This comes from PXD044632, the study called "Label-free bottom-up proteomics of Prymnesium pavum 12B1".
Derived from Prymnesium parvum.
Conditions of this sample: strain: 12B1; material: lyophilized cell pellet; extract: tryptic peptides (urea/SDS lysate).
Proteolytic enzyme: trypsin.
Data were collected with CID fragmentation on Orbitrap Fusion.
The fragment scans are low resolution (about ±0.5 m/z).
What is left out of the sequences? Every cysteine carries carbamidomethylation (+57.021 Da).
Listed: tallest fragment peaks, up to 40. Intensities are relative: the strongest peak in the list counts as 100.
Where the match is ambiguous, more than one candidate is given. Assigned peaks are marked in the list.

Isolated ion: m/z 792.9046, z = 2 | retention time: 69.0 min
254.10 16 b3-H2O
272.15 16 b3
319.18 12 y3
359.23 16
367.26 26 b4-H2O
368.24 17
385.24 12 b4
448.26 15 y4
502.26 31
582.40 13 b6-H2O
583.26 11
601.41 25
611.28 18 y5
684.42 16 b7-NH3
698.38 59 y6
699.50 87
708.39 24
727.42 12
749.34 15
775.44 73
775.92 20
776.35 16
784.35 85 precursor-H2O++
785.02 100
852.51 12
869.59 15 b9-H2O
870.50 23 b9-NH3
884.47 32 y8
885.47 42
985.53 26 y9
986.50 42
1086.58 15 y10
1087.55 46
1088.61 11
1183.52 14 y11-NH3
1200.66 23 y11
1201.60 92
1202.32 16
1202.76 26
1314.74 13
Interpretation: GITINTTSVSYETAK - 99%
Mods: none | Precursor mass error: -6.1 ppm | Intensity explained: 37% | Bond coverage: 9 of 14 | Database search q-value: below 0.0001 | Neutral mass: 1583.795 Da | Stretches of unproven order: G1-T3, S8-V9, T13-K15